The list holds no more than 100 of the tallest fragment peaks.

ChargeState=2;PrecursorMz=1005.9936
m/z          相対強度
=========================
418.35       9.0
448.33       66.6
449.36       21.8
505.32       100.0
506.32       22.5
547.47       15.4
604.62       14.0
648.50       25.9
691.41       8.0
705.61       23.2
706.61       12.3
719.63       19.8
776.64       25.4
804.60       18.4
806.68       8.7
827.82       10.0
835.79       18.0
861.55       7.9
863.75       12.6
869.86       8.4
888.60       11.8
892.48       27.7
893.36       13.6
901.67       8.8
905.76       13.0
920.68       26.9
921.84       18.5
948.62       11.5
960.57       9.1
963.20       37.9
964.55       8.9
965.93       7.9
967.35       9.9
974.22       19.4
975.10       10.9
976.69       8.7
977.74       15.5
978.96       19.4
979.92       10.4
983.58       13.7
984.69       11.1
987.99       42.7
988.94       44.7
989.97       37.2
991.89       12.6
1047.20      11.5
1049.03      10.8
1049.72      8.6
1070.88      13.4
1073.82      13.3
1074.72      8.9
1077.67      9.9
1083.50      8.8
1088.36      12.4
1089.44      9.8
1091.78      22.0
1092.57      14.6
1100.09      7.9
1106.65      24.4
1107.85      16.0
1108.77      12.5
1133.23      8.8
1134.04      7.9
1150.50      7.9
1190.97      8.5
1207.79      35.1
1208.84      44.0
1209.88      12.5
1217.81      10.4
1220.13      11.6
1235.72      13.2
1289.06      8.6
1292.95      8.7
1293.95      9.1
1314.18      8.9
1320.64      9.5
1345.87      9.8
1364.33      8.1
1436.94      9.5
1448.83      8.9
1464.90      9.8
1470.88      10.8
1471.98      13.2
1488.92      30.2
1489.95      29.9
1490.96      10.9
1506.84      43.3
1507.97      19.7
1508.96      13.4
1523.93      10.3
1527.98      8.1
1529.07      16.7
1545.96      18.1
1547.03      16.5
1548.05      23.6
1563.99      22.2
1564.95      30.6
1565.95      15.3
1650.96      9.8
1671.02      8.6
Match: EVIFSDITE[Carbamidomethyl]NSATVSWR
Assignment confidence: 85%
Lower-ranked matches: none
Calculated monoisotopic mass: 2009.9694 Da; Error: +1.6 ppm; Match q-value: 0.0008; Source protein: Tenascin (TNC, P24821); Location: 1715-1731; Order taken from the database: E1-I3, F4-D6, W16-R17
Assigned peaks:
y_3 448.33
y_4 547.47
y_5 648.50
y_6 719.63
y_7 806.68
y_8 920.68
y_9 1106.65
y_10 1207.79
y_10++ 604.62
y_14++ 835.79
b_6 691.41
b_7 804.60
b_8 905.76
b_9 1091.78
b_11 1292.95
b_13 1464.90
b_14 1563.99
b_15 1650.96
b_12-H2O 1345.87
b_14-H2O 1545.96
a_7 776.64
y_3 13C 449.36
y_8 13C 921.84
y_9 13C 1107.85
b_14-H2O 13C 1547.03

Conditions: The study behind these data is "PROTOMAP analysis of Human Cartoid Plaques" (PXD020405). Sample source (organism): Homo sapiens. The proteins were cleaved with trypsin. Which fragmentation method? CID. The fragment scans are low resolution (about ±0.5 m/z).